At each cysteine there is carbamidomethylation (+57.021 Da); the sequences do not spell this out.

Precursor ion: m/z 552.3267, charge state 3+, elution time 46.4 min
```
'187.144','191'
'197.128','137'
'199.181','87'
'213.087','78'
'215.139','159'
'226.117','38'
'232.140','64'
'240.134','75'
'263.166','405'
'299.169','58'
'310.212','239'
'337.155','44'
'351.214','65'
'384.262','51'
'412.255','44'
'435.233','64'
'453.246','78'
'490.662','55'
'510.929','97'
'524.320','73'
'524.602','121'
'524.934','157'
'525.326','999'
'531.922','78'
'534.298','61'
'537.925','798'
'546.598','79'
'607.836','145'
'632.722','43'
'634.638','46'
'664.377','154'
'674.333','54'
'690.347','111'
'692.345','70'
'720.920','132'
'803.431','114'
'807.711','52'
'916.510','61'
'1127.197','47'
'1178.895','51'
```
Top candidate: LTLLGLAGIYDPPRR (90%)
PTMs: none
Calculated mass: 1653.9566 Da
Precursor mass error: +1.0 ppm
Explained intensity: 50%
Cleavages seen: 4 of 14
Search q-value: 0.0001
Organism: Chaetomium thermophilum
Residues the ladder does not order: L1-T2, G5-D11, P12-R15
What each peak is:
187.144 a2
197.128 b2-H2O
213.087 internal DP
215.139 b2
263.166 y4++
299.169 internal GLAG
310.212 b3-H2O
351.214 internal PPR
525.326 y4
607.836 y11++
664.377 y12++
720.920 y13++

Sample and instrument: organism=Thermochaetoides thermophila. Sample conditions: material: purified mitochondrial complex I. Proteins were cut into peptides with trypsin. How were the spectra acquired? On Orbitrap Fusion Lumos, using HCD.